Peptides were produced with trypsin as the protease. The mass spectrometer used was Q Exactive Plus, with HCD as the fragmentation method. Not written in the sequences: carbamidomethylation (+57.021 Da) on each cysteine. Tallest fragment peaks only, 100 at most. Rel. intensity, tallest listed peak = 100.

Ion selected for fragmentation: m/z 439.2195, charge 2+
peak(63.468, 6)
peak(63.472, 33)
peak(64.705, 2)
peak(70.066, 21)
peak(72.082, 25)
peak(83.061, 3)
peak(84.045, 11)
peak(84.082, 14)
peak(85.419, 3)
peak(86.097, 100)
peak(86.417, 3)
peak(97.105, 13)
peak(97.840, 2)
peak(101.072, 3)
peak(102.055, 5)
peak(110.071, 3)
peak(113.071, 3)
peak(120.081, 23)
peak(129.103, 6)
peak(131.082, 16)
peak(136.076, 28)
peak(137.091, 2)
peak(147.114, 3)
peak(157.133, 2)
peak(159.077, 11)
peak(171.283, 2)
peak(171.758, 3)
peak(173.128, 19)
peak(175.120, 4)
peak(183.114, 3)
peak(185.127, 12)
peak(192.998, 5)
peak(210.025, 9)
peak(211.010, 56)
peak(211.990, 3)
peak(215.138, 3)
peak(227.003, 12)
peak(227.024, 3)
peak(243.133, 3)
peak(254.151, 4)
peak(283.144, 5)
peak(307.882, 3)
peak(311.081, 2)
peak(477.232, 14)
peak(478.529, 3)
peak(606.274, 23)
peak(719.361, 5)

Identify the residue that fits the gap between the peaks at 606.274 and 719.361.
A residue mass of 113.084, that of leucine or isoleucine (L/I), matches the observed gap of 113.087.

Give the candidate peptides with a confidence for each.
ASIEYER[Label:13C(6)15N(4)] (confidence 95%)

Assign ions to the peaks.
84.05 imm. E-H2O | 86.10 imm. L/I | 102.06 imm. E | 131.08 a2 | 136.08 imm. Y | 159.08 b2 | 185.13 y1 | 254.15 b3-H2O | 477.23 y3 | 606.27 y4 | 719.36 y5

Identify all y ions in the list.
y1, y3, y4 and y5.